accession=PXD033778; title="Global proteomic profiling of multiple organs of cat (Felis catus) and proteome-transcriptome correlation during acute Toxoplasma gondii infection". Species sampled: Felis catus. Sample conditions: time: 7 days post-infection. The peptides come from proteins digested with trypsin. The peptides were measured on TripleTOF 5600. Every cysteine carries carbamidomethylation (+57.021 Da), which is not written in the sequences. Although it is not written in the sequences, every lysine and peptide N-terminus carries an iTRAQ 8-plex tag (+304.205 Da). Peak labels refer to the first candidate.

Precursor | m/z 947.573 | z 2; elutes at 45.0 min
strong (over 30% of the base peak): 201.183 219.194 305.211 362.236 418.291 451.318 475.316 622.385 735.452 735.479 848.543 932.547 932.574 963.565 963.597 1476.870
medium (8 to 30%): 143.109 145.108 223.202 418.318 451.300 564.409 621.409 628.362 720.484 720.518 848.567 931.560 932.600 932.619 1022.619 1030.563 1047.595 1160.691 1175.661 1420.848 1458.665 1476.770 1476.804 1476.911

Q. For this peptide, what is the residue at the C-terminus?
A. K, that is, lysine.

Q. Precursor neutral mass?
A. The value is 1893.131 Da, the product of (m/z − 1.00728) and 2.

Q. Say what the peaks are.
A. 305.211 = tag ion, 362.236 = b_1+, 451.318 = y_1+, 475.316 = b_2+, 564.409 = y_2+, 622.385 = b_3+, 720.484 = y_4+, 735.479 = b_4+, 848.543 = b_5+, 963.597 = b_6+

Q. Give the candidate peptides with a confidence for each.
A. GLFIIDPNGVIK - firm